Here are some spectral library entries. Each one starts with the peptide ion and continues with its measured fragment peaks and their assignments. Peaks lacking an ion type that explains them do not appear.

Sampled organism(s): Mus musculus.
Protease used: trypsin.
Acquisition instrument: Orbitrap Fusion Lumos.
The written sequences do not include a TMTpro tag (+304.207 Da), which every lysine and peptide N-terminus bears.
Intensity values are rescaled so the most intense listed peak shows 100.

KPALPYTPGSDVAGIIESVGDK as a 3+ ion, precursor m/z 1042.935
<pre>
242.114 Th, 6 PGS internal
261.124 Th, 7 PY internal
305.215 Th, 23 whole tag
357.141 Th, 18 PGSD internal
451.321 Th, 64 y1
456.211 Th, 11 PGSDV internal
566.347 Th, 7 y2
623.369 Th, 53 y3
709.523 Th, 9 a1
722.435 Th, 15 y4
737.518 Th, 99 b1
809.468 Th, 27 y5
905.608 Th, 43 b3
918.037 Th, 7 b12 2+
920.502 Th, 8 y6-H2O
938.511 Th, 27 y6
990.694 Th, 22 a4
1018.692 Th, 100 b4
1051.598 Th, 27 y7
1221.704 Th, 13 y9
1278.811 Th, 32 b6
1292.741 Th, 11 y10
1351.859 Th, 7 a7
1379.854 Th, 43 b7
1735.981 Th, 15 b11
</pre>
Assignment confidence: high, 99%

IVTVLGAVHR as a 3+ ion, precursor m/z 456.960
<pre>
110.071 Th, 17 H immonium
158.092 Th, 3 y1-NH3
171.112 Th, 3 LG internal
173.128 Th, 5 VT-CO internal
175.118 Th, 34 y1
201.123 Th, 3 VT internal
295.150 Th, 13 y2-NH3
305.213 Th, 9 whole tag
312.177 Th, 12 y2
390.302 Th, 12 a1
394.217 Th, 4 y3-NH3
411.245 Th, 10 y3
418.298 Th, 62 b1
482.283 Th, 10 y4
517.365 Th, 38 b2
522.278 Th, 7 y5-NH3
539.304 Th, 100 y5
600.402 Th, 53 b3-H2O
618.413 Th, 66 b3
635.362 Th, 4 y6-NH3
652.388 Th, 46 y6
689.485 Th, 5 a4
699.472 Th, 10 b4-H2O
717.481 Th, 20 b4
751.456 Th, 9 y7
852.503 Th, 6 y8
887.585 Th, 3 b6
</pre>
Assignment confidence: high, 99%

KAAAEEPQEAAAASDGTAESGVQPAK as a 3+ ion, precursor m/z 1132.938
<pre>
226.118 Th, 8 PQ internal
355.161 Th, 8 EPQ internal
440.299 Th, 7 b3 2+
451.319 Th, 44 y1
522.355 Th, 7 y2
540.335 Th, 11 b5 2+
619.410 Th, 100 y3
653.386 Th, 9 b7 2+
717.416 Th, 25 b8 2+
729.456 Th, 15 y4-H2O
737.518 Th, 15 b1
879.590 Th, 13 b3
903.553 Th, 11 y6
950.619 Th, 9 b4
990.590 Th, 15 y7
1025.037 Th, 7 b15 2+
1079.668 Th, 25 b5
1180.714 Th, 13 a6
1190.677 Th, 10 y9
1208.713 Th, 84 b6
1562.868 Th, 29 b9
1621.841 Th, 8 y14
1633.902 Th, 39 b10
1704.938 Th, 38 b11
1775.975 Th, 16 b12
</pre>
Assignment confidence: high, 99%

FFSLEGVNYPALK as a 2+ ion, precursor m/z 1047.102
<pre>
136.075 Th, 5 Y immonium
169.097 Th, 4 PA internal
271.139 Th, 4 GVN internal
305.214 Th, 36 whole tag
424.287 Th, 21 a1
451.319 Th, 67 y1
452.282 Th, 57 b1
564.403 Th, 32 y2
571.354 Th, 15 a2
599.351 Th, 26 b2
635.441 Th, 7 y3
658.388 Th, 4 a3
668.376 Th, 4 b3-H2O
686.382 Th, 36 b3
732.493 Th, 100 y4
771.472 Th, 8 a4
781.454 Th, 7 b4-H2O
799.466 Th, 20 b4
895.555 Th, 17 y5
900.515 Th, 5 a5
928.507 Th, 34 b5
985.531 Th, 36 b6
1009.596 Th, 13 y6
1056.598 Th, 5 a7
1084.598 Th, 19 b7
1165.688 Th, 7 y8
1181.625 Th, 4 b8-NH3
1198.641 Th, 25 b8
1294.724 Th, 3 y9
1333.708 Th, 6 a9
1361.707 Th, 9 b9
1625.852 Th, 3 b12-NH3
</pre>
Assignment confidence: high, 99%

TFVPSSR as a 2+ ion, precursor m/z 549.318
<pre>
112.087 Th, 6 R-NH3 immonium
157.097 Th, 6 PS-CO internal
175.119 Th, 63 y1
185.091 Th, 11 PS internal
245.124 Th, 16 y2-NH3
262.151 Th, 13 y2
305.214 Th, 24 whole tag
332.156 Th, 8 y3-NH3
349.184 Th, 4 y3
378.267 Th, 5 a1
406.262 Th, 29 b1
428.225 Th, 5 y4-H2O
429.208 Th, 89 y4-NH3
446.235 Th, 58 y4
525.336 Th, 8 a2
528.277 Th, 6 y5-NH3
545.303 Th, 15 y5
553.329 Th, 79 b2
624.402 Th, 23 a3
652.397 Th, 100 b3
692.370 Th, 24 y6
836.480 Th, 8 b5
905.495 Th, 5 b6-H2O
</pre>
Assignment confidence: high, 99%